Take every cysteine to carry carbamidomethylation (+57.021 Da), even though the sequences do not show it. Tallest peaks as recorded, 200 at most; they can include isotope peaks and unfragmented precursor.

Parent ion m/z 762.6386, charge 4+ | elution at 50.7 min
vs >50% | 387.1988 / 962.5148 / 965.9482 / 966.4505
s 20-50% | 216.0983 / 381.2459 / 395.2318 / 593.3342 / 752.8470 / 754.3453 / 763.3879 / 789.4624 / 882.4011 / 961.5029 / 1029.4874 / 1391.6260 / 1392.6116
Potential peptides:
1. SGAPVLAIASHIPSNQIGTGFFQETHPDR, good, 90%
Modified residues: none
Molecular formula: C135H207N39O42
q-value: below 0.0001
Species: Amycolatopsis mediterranei
Measured neutral mass: 3046.525 Da
Explained peaks:
- 387.1988: y3
- 965.9482: y17++
- 966.4505: y17++ 13C
- 752.8470: y13++
- 1391.6260: y12
- 882.4011: y7
- 754.3453: y6
- 381.2459: int. APVL
- 1029.4874: y8
- 216.0983: b3

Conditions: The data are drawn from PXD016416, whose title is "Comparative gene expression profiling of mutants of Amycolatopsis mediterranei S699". Sample origin: Amycolatopsis mediterranei S699. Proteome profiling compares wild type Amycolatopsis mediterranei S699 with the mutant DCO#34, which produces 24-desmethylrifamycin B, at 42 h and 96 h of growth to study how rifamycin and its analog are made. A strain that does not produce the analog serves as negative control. The sample: material: cells. For digestion, trypsin was used. Instrument: Q Exactive.